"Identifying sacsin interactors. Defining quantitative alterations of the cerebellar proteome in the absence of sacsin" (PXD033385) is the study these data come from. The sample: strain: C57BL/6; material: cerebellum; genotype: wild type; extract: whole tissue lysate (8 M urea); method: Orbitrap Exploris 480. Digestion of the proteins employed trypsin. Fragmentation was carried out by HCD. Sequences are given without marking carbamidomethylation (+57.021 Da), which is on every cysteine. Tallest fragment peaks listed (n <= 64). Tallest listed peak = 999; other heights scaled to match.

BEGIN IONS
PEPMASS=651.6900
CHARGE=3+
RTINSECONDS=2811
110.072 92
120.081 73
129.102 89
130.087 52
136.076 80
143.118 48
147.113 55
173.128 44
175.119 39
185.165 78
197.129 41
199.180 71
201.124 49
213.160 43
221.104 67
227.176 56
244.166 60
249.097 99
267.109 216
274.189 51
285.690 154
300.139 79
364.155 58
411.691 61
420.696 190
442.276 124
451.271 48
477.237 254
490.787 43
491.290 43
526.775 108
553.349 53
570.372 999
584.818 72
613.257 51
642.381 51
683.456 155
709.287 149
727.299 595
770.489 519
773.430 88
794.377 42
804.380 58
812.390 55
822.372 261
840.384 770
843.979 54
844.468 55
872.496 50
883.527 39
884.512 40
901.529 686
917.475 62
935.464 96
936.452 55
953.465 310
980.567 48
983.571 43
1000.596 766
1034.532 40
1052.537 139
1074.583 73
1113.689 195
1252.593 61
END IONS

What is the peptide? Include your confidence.
  EHSSTANIIVMSLPVARK (prob. 0.99)

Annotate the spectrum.
110.072: Imm-H | 129.102: y1-H2O | 130.087: y1-NH3 | 147.113: y1 | 173.128: int(SL-CO) | 185.165: int(IV-CO) | 197.129: int(PV) | 199.180: int(II-CO) | 201.124: int(SL) | 213.160: int(IV) | 227.176: int(II) | 249.097: b2-H2O | 267.109: b2 | 285.690: y5++ | 364.155: b7++ | 411.691: b8-H2O++ | 420.696: b8++ | 451.271: y8++ | 477.237: b9++ | 526.775: b10++ | 553.349: y5-NH3 | 570.372: y5 | 613.257: b6 | 683.456: y6 | 709.287: b7-H2O | 727.299: b7 | 770.489: y7 | 812.390: a8 | 822.372: b8-H2O | 840.384: b8 | 843.979: y16++ | 901.529: y8 | 935.464: b9-H2O | 953.465: b9 | 983.571: y9-NH3 | 1000.596: y9 | 1034.532: b10-H2O | 1052.537: b10 | 1113.689: y10 | 1252.593: b12-H2O

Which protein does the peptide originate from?
Solute carrier family 12 member 2 (SLC12A2, P55011, Homo sapiens), residues 1158 to 1175 (other genes whose proteins hold it: 1).

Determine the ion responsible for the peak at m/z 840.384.
The peak at m/z 840.384 is b8: the first 8 residues (EHSSTANI), charge 1+.

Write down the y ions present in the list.
y1, y5, y6, y7, y8, y9, y10 and y16.